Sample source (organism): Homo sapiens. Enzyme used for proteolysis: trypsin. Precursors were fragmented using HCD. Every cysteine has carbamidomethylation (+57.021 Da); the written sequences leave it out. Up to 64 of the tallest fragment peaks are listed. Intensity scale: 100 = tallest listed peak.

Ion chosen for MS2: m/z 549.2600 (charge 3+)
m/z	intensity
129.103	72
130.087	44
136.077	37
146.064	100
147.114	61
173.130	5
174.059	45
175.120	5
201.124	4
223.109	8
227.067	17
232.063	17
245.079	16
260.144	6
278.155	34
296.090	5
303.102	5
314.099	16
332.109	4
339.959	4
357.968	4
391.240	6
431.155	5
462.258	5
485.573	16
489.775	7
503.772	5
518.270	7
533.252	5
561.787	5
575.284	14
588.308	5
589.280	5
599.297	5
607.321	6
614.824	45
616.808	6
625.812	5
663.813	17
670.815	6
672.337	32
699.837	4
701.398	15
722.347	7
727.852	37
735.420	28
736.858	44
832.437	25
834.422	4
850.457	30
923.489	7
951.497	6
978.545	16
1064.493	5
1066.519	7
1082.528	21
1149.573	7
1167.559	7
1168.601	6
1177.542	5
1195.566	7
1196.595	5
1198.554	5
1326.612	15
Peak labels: 147.114 is y1, 278.155 is y2, 391.240 is y3, 735.420 is y6, 850.457 is y7, 978.545 is y8, 489.775 is y8(2+), 614.824 is y10(2+), 672.337 is y11(2+), 736.858 is y12(2+), 174.059 is b1, 303.102 is b2, 129.103 is y1-H2O, 130.087 is y1-NH3, 260.144 is y2-H2O, 832.437 is y7-H2O, 727.852 is y12-H2O(2+), 146.064 is a1, 173.130 is internal-SL-CO, 201.124 is internal-SL, 227.067 is internal-ED-H2O, 245.079 is internal-ED, 314.099 is internal-EDS-H2O, 332.109 is internal-EDS, 136.077 is immonium Y
Proposed peptides:
- (+42.01)-MEDSYKDRTSLMK (prob. 0.99)
Mods: acetylation on the N-terminus
Elemental formula: C68H112N18O25S2
Error: +5.7 ppm
Matched intensity: 72%
Protein match: Synaptic vesicle glycoprotein 2C (SV2C, Q496J9)
Position in protein: 1-13
Protein's organism: Homo sapiens
Precursor neutral mass: 1644.758 Da
Order not shown by the fragments: S4-Y5, R8-S10